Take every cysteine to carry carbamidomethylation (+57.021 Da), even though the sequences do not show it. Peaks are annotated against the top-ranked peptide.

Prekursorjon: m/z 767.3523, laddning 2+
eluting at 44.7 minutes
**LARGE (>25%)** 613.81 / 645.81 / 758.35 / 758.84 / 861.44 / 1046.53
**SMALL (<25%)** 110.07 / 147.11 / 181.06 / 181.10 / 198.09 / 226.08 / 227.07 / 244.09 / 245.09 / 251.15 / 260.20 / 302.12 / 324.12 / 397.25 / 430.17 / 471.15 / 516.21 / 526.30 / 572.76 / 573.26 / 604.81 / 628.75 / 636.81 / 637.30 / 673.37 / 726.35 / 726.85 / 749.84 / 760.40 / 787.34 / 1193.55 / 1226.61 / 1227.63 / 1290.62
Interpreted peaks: 147.11 [y1] | 260.20 [y2] | 397.25 [y3] | 526.30 [y4] | 673.37 [y5] | 760.40 [y6] | 861.44 [y7] | 1046.53 [y9] | 1193.55 [y10] | 1290.62 [y11] | 645.81 [y11++] | 244.09 [b2] | 1226.61 [y11-CH4SO] | 613.81 [y11-CH4SO++] | 636.81 [y11-H2O++] | 637.30 [y11-NH3++] | 226.08 [b2-H2O] | 227.07 [b2-NH3] | 324.12 [b3-NH3] | 471.15 [b4-NH3] | 628.75 [b11-H2O++] | 758.35 [prec-H2O++] | 758.84 [prec-NH3++] | 245.09 [PM[Oxidation] internal] | 251.15 [HL internal] | 302.12 [PM[Oxidation]G internal] | 430.17 [PM[Oxidation]GQ internal] | 110.07 [imm(H)]
Proposed sequence: QDPM[Oxidation]GQTSFEHLK
Confidence: 0.99
PTMs: oxidation on M4
Molecular formula: C65H100N18O23S
Calculated mass: 1532.6929 Da
Matched intensity: 83%
From protein: Putative protein-lysine deacylase ABHD14B (ABHD14B, Q96IU4)
Neutral mass: 1532.690 Da

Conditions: The sample is from Homo sapiens. For these spectra the fragmentation method was HCD.